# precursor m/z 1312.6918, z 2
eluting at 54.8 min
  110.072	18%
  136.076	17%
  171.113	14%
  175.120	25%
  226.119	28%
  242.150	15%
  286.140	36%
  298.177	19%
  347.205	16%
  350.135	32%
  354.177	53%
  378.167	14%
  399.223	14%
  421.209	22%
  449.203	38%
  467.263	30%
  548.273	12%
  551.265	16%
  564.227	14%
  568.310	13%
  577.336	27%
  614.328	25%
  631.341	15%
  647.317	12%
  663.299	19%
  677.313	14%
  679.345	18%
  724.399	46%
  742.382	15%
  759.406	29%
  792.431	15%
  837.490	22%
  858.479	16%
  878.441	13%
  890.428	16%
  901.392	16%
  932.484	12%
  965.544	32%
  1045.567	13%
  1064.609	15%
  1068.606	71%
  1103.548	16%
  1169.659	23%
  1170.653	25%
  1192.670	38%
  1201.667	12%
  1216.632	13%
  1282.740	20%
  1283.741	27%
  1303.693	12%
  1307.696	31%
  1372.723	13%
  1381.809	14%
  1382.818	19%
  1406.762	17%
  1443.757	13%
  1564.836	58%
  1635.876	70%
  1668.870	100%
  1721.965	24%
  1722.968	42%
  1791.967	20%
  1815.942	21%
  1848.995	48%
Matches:
1) VGEYVDLGGVAGTVDQVQIFSTTLR: strong, 90%
Mods: none
Monoisotopic mass: 2623.3493 Da
Error: +7.5 ppm
Matched intensity: 42%
Cleavages seen: 18 of 24
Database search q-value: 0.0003
Precursor neutral mass: 2623.369 Da
Residues whose order the peaks leave open: V1-E3, G12-T13, S21-L24
Marked peaks:
- y1, 175.120
- y5, 577.336
- y6, 724.399
- y7, 837.490
- y8, 965.544
- y9, 1064.609
- y10, 1192.670
- y11, 1307.696
- y12, 1406.762
- y14, 1564.836
- y15, 1635.876
- y17, 1791.967
- y18, 1848.995
- b3, 286.140
- b4, 449.203
- b5, 548.273
- b6, 663.299
- b9, 890.428
- a4, 421.209
- parent-18^2+, 1303.693
- GEY internal, 350.135
- YVD internal, 378.167
- Y immonium, 136.076

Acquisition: Protease: trypsin. The instrument was Q Exactive.